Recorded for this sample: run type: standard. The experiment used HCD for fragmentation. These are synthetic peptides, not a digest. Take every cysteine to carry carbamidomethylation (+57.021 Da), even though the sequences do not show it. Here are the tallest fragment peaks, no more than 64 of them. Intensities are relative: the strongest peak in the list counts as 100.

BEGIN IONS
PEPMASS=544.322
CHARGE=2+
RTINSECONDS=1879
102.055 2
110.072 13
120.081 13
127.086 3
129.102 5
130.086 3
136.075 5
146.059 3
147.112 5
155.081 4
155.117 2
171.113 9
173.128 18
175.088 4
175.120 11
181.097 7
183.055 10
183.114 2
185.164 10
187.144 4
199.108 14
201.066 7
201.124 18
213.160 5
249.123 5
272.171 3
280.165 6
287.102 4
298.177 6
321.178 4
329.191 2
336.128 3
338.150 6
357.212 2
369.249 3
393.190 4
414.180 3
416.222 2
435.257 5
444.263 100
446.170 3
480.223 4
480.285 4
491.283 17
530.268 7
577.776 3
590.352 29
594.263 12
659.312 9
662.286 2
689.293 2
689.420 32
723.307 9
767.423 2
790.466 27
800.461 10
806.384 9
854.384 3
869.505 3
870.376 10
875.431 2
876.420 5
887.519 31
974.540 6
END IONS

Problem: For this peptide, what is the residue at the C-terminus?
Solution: K, that is, lysine.

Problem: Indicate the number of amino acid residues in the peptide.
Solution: A total of 11 residues.

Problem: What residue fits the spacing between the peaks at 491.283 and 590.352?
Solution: With a residue mass of 99.068, valine (V) matches the gap of 99.069.

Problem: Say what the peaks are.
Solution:
147.112,y1
321.178,y3
491.283,y5
590.352,y6
689.420,y7
790.466,y8
887.519,y9
444.263,y9++
974.540,y10
201.124,b2
298.177,b3
129.102,y1-H2O
130.086,y1-NH3
869.505,y9-H2O
435.257,y9-H2O++
183.114,b2-H2O
280.165,b3-H2O
480.285,b5-H2O
173.128,a2
171.113,internal GL
181.097,internal PT-H2O
199.108,internal PT
357.212,internal TVVG
369.249,internal VVGL

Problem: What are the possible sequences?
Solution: LSPTVVGLSSK (very high)

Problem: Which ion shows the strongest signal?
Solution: That's y9++ at m/z 444.263, in other words the last 9 residues (PTVVGLSSK), charge 2+.

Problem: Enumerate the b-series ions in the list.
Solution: b2 and b3.